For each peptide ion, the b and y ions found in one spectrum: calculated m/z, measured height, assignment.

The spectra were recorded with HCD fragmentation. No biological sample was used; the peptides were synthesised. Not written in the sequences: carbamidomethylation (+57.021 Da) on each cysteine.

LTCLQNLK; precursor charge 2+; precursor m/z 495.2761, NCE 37
147.113=49 y1
215.139=40 b2
260.197=31 y2
308.195=2 y5++
374.240=94 y3
375.170=22 b3
388.210=12 y6++
438.734=2 y7++
502.298=61 y4
615.382=100 y5
730.355=7 b6
775.413=90 y6
876.461=49 y7

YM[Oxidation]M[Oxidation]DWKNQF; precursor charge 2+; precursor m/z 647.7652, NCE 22
166.086=11 y1
294.145=13 y2
311.106=58 b2
408.188=13 y3
536.283=20 y4
565.226=100 b8++
566.234=19 y8++
573.168=29 b4
722.362=23 y5
759.248=23 b5
837.389=23 y6
887.343=20 b6
984.424=90 y7
1001.386=27 b7

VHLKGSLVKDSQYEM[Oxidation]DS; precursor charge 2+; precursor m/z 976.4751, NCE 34
221.077=3 y2
237.135=100 b2
350.219=55 b3
368.112=11 y3
478.314=4 b4
497.155=2 y4
535.335=4 b5
539.324=1 b10++
582.840=1 b11++
622.367=4 b6
646.870=3 b12++
660.218=3 y5
728.401=5 b13++
735.451=9 b7
792.923=4 b14++
834.520=12 b8
866.440=1 b15++
923.954=2 b16++
926.941=3 y16++
962.615=3 b9
1077.641=5 b10
1118.431=4 y9
1164.674=2 b11
1217.499=2 y10
1292.732=5 b12
1417.615=1 y12
1455.795=3 b13
1474.637=4 y13
1584.838=2 b14
1602.732=3 y14
1715.816=3 y15

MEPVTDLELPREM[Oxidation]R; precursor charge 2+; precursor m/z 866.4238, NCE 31
175.119=16 y1
261.090=18 b2
322.154=22 y2
358.143=7 b3
451.197=3 y3
457.212=4 b4
530.284=60 y8++
558.259=2 b5
587.798=3 y9++
607.298=1 y4
638.322=4 y10++
673.286=4 b6
687.856=1 y11++
736.382=100 y12++
786.370=5 b7
800.904=3 y13++
817.435=9 y6
915.413=8 b8
946.477=2 y7
1028.497=3 b9
1059.562=4 y8
1174.589=2 y9
1275.636=3 y10
1281.651=2 b11
1374.705=1 y11
1410.693=22 b12
1557.729=3 b13

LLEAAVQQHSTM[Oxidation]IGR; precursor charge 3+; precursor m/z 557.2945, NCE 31
175.119=17 y1
227.175=50 b2
232.140=10 y2
345.224=6 y3
356.218=8 b3
409.203=5 y7++
427.255=2 b4
473.232=5 y8++
537.261=15 y9++
586.796=27 y10++
593.308=11 y5
622.314=39 y11++
657.833=60 y12++
663.330=2 b12++
680.340=24 y6
722.354=100 y13++
778.896=24 y14++
817.398=33 y7
945.457=22 y8
1073.516=23 y9
1172.584=4 y10

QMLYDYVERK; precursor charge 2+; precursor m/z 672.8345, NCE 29
147.113=12 y1
260.106=43 b2
303.214=29 y2
347.698=5 y5++
373.190=33 b3
405.211=5 y6++
432.257=17 y3
486.743=25 y7++
531.325=29 y4
543.285=26 y8++
599.782=34 b9++
608.805=11 y9++
651.281=2 b5
694.388=71 y5
809.415=96 y6
972.479=100 y7
1085.563=94 y8
1216.603=10 y9

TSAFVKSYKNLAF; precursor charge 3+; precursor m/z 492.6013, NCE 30
166.086=100 y1
189.087=54 b2
237.123=24 y2
260.124=11 b3
350.207=2 y3
407.193=9 b4
464.250=1 y4
485.771=13 y8++
506.261=3 b5
506.777=1 b9++
535.306=13 y9++
563.798=4 b10++
592.345=10 y5
608.840=17 y10++
620.340=6 b11++
634.356=1 b6
644.358=45 y11++
655.859=3 b12++
687.874=39 y12++
721.388=2 b7
755.409=6 y6
842.441=17 y7
884.451=2 b8
970.536=15 y8
1069.604=5 y9

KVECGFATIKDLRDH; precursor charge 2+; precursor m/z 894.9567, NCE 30
156.077=100 y1
357.213=15 b3
540.289=91 y4
574.265=7 b5
655.316=21 y5
716.854=14 y12++
721.334=9 b6
759.909=10 b13++
781.375=46 y13++
783.411=27 y6
792.371=7 b7
817.422=71 b14++
830.909=28 y14++
893.419=8 b8
896.495=13 y7
997.543=30 y8
1006.503=10 b9
1068.580=30 y9
1249.625=26 b11
1272.670=25 y11
1432.700=10 y12